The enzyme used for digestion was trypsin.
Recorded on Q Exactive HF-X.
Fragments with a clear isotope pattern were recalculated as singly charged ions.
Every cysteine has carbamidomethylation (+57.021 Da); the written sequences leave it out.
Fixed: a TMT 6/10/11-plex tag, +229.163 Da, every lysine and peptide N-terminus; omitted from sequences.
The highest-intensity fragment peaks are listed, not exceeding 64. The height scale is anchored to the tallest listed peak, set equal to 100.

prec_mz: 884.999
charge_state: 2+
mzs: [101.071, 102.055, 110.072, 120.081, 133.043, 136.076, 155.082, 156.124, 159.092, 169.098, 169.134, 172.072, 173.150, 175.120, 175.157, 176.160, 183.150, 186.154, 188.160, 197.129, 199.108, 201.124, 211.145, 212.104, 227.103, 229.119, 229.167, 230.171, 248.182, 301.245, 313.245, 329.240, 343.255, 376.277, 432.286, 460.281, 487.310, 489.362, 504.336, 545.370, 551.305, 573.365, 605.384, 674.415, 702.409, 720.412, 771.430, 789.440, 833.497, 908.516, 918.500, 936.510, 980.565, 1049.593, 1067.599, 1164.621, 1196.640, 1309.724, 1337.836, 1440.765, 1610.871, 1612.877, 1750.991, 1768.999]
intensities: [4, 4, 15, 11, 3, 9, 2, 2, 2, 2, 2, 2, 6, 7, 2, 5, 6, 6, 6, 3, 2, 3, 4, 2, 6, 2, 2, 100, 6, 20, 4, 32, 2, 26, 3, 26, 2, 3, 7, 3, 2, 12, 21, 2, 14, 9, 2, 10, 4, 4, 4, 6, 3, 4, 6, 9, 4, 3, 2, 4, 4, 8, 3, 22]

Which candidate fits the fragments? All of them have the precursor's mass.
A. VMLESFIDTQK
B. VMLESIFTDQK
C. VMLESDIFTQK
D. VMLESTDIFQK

A (VMLESFIDTQK).

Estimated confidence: very strong, 99%
Annotated peaks: 230.17 [cleaved tag], 329.24 [b1], 376.28 [y1], 460.28 [b2], 1769.00 [precursor], 605.38 [y3], 301.25 [a1], 702.41 [b4], 573.37 [b3], 120.08 [immonium F], 789.44 [b5], 1164.62 [b8], 720.41 [y4], 504.34 [y2], 936.51 [b6], 1067.60 [y7], 833.50 [y5], 1440.77 [y10], 1049.59 [b7], 102.06 [immonium E], 918.50 [b6-H2O], 908.52 [a6], 101.07 [immonium Q], 1196.64 [y8], 980.57 [y6], 432.29 [a2], 545.37 [a3], 1309.72 [y9], 201.12 [int(ID-CO)], 771.43 [b5-H2O], 674.42 [a4], 487.31 [y2-NH3], 229.12 [int(ID)]